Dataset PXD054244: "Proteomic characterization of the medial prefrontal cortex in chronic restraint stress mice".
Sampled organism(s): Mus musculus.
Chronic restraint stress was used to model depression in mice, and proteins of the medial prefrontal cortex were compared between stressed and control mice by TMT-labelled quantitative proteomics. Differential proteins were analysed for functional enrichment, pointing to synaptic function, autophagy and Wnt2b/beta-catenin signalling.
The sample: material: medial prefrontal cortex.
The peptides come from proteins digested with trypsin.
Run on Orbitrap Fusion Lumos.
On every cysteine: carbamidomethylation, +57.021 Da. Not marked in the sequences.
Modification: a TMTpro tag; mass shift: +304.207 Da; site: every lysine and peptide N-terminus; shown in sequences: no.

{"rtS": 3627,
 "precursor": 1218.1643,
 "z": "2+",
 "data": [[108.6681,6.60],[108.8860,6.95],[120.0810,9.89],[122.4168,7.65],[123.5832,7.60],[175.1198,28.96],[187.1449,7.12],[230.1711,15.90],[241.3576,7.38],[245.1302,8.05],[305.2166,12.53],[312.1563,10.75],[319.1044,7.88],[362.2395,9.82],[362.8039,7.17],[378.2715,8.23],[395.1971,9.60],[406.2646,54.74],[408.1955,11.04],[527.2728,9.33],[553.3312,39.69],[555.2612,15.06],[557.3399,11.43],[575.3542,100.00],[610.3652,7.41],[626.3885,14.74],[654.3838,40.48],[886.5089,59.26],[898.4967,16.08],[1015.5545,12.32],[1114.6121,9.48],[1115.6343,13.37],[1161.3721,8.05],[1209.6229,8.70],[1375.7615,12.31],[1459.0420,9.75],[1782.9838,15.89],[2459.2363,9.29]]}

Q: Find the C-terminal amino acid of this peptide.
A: Residue: arginine (R).

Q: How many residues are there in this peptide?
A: A total of 18 residues.

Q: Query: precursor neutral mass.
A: 2434.314 Da, from (m/z − 1.00728) × 2.

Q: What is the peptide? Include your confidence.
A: TFTPFYFLVEPVDTLSVR (0.99)

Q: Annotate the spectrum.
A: 175.12 [y1], 575.35 [y5], 886.51 [y8], 1015.55 [y9], 1114.61 [y10], 406.26 [b1], 553.33 [b2], 654.38 [b3], 898.50 [b5], 557.34 [y5-H2O], 378.27 [a1], 626.39 [a3], 245.13 [PF internal], 312.16 [PVD internal], 408.20 [PFY internal], 555.26 [PFYF internal], 120.08 [immonium F], 305.22 [whole tag]

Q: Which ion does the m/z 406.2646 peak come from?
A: Ion: b1. m/z: 406.2646. Corresponds to the first residue (T), charge 1+.

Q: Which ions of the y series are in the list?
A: y1, y5, y8, y9 and y10.

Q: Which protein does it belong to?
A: Neogenin (Neo1, P97798), residues 60 to 77.